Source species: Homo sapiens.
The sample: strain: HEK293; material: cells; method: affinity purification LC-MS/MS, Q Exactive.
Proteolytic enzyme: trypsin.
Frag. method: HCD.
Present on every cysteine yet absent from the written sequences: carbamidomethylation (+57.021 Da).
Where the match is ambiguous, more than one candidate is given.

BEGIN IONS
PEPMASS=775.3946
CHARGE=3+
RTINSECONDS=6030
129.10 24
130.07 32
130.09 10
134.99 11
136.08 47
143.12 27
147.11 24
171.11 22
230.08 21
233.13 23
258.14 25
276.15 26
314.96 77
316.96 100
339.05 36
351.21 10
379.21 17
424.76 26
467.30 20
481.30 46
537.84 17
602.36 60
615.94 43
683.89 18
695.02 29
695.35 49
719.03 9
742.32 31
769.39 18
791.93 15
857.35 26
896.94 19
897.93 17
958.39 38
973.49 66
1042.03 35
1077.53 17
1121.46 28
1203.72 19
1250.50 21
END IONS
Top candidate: GLAHSIRLLLEYTDSSYEEK
ID confidence: 0.99
Theoretical neutral mass: 2323.1696 Da
Precursor error: -3.3 ppm
Protein: Glutathione S-transferase Mu 2 (GSTM2, P28161)
Neutral mass: 2323.162 Da
Order not fixed by the main ion series: G1-L2, S5-L8, S15-E18
Peak labels:
129.10,y1-H2O
130.09,y1-NH3
136.08,imm. Y
143.12,a2
147.11,y1
171.11,b2
258.14,y2-H2O
276.15,y2
351.21,a4
379.21,b4
424.76,b8²⁺
481.30,b9²⁺
537.84,b10²⁺
602.36,b11²⁺
683.89,b12²⁺
742.32,y6
769.39,parent-H2O³⁺
791.93,b14²⁺
857.35,y7
958.39,y8
973.49,y16²⁺
1042.03,y17²⁺
1077.53,y18²⁺
1121.46,y9
1203.72,b11
1250.50,y10